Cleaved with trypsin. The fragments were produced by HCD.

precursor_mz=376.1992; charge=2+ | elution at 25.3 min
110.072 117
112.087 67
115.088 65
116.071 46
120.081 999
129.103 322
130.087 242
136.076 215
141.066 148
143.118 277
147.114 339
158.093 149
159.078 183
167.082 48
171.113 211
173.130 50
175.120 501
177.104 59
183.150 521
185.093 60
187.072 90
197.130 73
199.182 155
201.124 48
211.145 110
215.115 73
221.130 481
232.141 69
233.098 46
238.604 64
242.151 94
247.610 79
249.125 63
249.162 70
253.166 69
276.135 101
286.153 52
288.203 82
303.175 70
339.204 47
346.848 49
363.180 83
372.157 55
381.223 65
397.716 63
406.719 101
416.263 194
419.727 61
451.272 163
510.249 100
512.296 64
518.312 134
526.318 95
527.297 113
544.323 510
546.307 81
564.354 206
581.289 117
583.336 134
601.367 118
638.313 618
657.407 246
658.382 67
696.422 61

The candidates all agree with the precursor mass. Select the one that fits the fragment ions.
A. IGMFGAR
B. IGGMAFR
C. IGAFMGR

Option: C; peptide: IGAFMGR.

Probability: 0.99
Marked peaks:
- y1, 175.120
- y2, 232.141
- y3, 363.180
- y4, 510.249
- y5, 581.289
- y6, 638.313
- b2, 171.113
- b3, 242.151
- y1-NH3, 158.093
- y2-NH3, 215.115
- a2, 143.118
- internal GAF, 276.135
- imm(R-NH3), 112.087
- imm(F), 120.081